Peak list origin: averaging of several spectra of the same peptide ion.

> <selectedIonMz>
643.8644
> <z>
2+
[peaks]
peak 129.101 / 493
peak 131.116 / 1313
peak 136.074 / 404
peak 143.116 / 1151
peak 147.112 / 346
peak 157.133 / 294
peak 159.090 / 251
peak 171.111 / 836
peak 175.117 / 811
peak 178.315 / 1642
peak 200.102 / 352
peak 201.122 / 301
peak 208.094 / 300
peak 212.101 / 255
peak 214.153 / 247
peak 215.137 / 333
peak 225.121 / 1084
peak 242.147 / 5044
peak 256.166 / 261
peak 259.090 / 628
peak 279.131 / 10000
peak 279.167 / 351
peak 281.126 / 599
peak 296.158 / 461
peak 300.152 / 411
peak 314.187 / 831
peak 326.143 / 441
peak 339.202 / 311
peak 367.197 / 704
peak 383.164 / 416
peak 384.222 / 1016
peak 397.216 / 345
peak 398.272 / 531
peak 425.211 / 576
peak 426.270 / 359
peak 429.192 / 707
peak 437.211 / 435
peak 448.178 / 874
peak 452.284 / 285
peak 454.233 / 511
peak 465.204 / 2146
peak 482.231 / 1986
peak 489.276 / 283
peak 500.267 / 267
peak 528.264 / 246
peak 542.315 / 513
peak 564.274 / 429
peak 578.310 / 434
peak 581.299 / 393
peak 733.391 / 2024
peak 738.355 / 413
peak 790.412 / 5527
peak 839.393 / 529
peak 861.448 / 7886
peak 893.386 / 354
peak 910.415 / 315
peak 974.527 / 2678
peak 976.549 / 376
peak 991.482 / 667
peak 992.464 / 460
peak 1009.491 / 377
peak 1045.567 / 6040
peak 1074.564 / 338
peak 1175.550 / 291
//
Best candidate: LQAIAGPFSQVR
Conf.: 99%
Elemental formula: C58H95N17O16
Theoretical neutral mass: 1285.7143 Da
Explained intensity: 50%
Bonds covered: 7 of 11
Protein match: KHG/KDPG aldolase (eda, P0A955)
Residues: 146-157
Taxon: Escherichia coli
Annotation:
- y1, 175.117
- y4, 489.276
- y6, 733.391
- y6^2+, 367.197
- y7, 790.412
- y8, 861.448
- y9, 974.527
- y10, 1045.567
- b2, 242.147
- b4, 426.270
- y11-H2O^2+, 578.310
- b2-NH3, 225.121
- b3-NH3, 296.158
- a2, 214.153
- a4, 398.272
- int(QA), 200.102
- int(AIA), 256.166
- int(IAGP), 339.202
- int(QAIA), 384.222

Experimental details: This sample is of Escherichia coli origin. Fragmentation technique: HCD.